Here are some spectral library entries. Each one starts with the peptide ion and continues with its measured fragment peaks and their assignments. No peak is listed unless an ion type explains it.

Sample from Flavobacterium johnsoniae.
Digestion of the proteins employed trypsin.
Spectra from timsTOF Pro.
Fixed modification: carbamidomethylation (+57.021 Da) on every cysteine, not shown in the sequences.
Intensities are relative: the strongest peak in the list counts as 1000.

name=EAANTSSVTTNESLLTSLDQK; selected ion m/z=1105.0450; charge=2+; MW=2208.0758
       m/z         RA        ion
   257.162         10     y2-H2O
   275.171         11         y2
   386.166         13         b4
   390.197         57         y3
   487.212         21         b5
   503.280         48         y4
   556.236         29     b6-H2O
   574.247         32         b6
   590.312         96         y5
   643.265         27     b7-H2O
   691.360         84         y6
   742.330         85     b8-H2O
   760.345        117         b8
   804.438         35         y7
   843.377         13     b9-H2O
   917.527         16         y8
  1004.558         41         y9
  1040.525         13      y20++
  1449.732         28        y13
  2209.082       1000  precursor
END
Certainty: very high

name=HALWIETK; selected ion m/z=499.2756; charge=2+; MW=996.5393
       m/z         RA        ion
   209.102         62         b2
   230.147         77     y2-H2O
   248.159        145         y2
   304.172         96     b3-H2O
   322.186         48         b3
   359.193         54     y3-H2O
   377.201         34         y3
   480.266        147         a4
   490.259         50     b4-H2O
   490.283         44         y4
   508.264        266         b4
   542.298         39 internal LWIE
   603.328         46     b5-H2O
   621.345        116         b5
   676.365        187         y5
   722.391         32         a6
   750.397        154         b6
   789.445        383         y6
   860.493        260         y7
   997.545       1000  precursor
END
Certainty: very high

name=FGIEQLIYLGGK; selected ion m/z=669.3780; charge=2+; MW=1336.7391
       m/z         RA        ion
   204.132         70         y2
   243.134         90 internal IE
   258.108         76 internal EQ
   261.152        399         y3
   371.191         84 internal IEQ
   374.237        134         y4
   419.227        169         a4
   447.226        184         b4
   537.302        884         y5
   557.270        166     b5-H2O
   567.332        101      y10++
   575.281        340         b5
   586.830         58  y11-H2O++
   650.388       1000         y6
   660.366        190 precursor-H2O++
   671.340        112     b6-NH3
   688.355         76         b6
   763.470        494         y7
   801.449        147         b7
   874.509        424     y8-NH3
   891.533        418         y8
  1002.554        189     y9-H2O
  1003.544        107     y9-NH3
  1020.576        718         y9
END
Certainty: very high